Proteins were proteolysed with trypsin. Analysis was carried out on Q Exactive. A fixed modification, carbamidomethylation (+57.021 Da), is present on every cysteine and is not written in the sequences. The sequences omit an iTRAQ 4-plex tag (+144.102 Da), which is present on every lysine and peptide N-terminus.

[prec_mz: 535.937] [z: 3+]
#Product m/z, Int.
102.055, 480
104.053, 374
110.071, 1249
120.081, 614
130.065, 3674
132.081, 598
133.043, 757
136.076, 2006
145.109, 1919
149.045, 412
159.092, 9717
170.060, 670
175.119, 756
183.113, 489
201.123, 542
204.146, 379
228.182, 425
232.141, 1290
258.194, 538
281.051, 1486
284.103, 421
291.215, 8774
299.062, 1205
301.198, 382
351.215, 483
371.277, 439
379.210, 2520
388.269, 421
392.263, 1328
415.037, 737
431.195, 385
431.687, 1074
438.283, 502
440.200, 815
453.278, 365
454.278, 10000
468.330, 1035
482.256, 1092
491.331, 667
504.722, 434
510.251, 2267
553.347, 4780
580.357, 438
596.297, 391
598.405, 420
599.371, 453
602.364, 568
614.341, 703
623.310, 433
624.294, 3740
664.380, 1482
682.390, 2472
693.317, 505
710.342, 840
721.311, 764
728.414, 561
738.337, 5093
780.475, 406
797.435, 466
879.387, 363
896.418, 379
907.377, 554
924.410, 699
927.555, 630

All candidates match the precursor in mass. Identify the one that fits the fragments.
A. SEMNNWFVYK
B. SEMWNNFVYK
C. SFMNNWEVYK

Option C. Ion matches (b and y): 5 for A, 5 for B and 10 for C.

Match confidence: 0.99
Fragment ions: 102.055 (imm(E)); 104.053 (imm(M)); 120.081 (imm(F)); 136.076 (imm(Y)); 145.109 (whole tag); 159.092 (imm(W)); 204.146 (a1); 232.141 (b1); 291.215 (y1); 351.215 (a2); 379.210 (b2); 454.278 (y2); 482.256 (a3); 510.251 (b3); 553.347 (y3); 596.297 (a4); 624.294 (b4); 664.380 (y4-H2O); 682.390 (y4); 710.342 (a5); 721.311 (b5-NH3); 738.337 (b5); 896.418 (a6); 924.410 (b6)